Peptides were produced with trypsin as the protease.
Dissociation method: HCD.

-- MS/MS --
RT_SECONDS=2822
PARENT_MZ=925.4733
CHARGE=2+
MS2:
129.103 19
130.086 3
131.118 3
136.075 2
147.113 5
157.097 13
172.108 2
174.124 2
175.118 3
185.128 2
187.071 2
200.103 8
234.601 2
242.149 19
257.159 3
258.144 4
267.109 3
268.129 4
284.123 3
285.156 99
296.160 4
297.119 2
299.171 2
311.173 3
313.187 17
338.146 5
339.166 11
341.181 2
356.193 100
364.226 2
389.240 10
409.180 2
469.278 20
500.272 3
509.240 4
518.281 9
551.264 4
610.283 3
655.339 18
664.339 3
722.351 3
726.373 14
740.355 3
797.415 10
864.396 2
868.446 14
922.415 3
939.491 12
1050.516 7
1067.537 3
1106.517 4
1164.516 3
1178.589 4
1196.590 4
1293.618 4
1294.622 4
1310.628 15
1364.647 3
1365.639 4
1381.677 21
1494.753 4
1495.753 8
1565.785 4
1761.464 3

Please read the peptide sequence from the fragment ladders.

Neutral precursor mass: 1848.932 Da, from m/z 925.4733 at charge 2+.

y series (read from the C-terminus; start 19.018, water plus a proton):
y1 147.113: +128.095 = K
y3 389.240: +242.127 = a gap that may be E + L/I, or K + N (this step gives no order)
y4 518.281: +129.041 = E
y5 655.339: +137.058 = H
y6 726.373: +71.034 = A
y7 797.415: +71.042 = A
y8 868.446: +71.031 = A
y9 939.491: +71.045 = A
y10 1067.537: +128.046 = Q
y11 1196.590: +129.053 = E
y12 1310.628: +114.038 = N
y13 1381.677: +71.049 = A
y14 1494.753: +113.076 = L/I
y15 1565.785: +71.032 = A
Mass difference, last y ion to MH+: 284.15 = a gap that may be Q + R (this step gives no order)

b ions in order from the N-terminus, measured from a proton (1.007):
b(n) 157.097: +156.090 = a gap that may be R, or G + V (this step gives no order)
b(n) 285.156: +128.059 = Q
b(n) 356.193: +71.037 = A
b(n) 469.278: +113.085 = L/I

These singly charged ions give only part of the sequence: [156.090 Da]QALANEQAAAAHE[242.127 Da]K. L = Leu or Ile.

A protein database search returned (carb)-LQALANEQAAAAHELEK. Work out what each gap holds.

Gap 156.090 -> (carb)-L (156.090)
Gap 242.127 -> LE (242.127)
The peptide's calculated mass is 1848.933 Da.

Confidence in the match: confident, 99%
Identified fragments: 356.193 (b3), 285.156 (b2), 1381.677 (y13), 469.278 (b4), 129.103 (a1), 655.339 (y5), 313.187 (int QAL), 1310.628 (y12), 726.373 (y6), 868.446 (y8), 157.097 (b1), 939.491 (y9), 339.166 (b3-17), 797.415 (y7), 389.240 (y3), 518.281 (y4), 200.103 (int QA), 1050.516 (y10-17), 338.146 (int AHE), 147.113 (y1), 1294.622 (y12-17 M+1), 268.129 (b2-17), 1196.590 (y11), 1494.753 (y14), 258.144 (y2-18), 1178.589 (b12-17), 1565.785 (y15), 1293.618 (y12-17), 1067.537 (y10), 500.272 (y4-18), 1364.647 (y13-17), 722.351 (b14-18^2+), 130.086 (y1-17), 267.109 (int HE), 257.159 (a2), 185.128 (int AL), 172.108 (int QA-28), 409.180 (int AAHE), 299.171 (int LAN)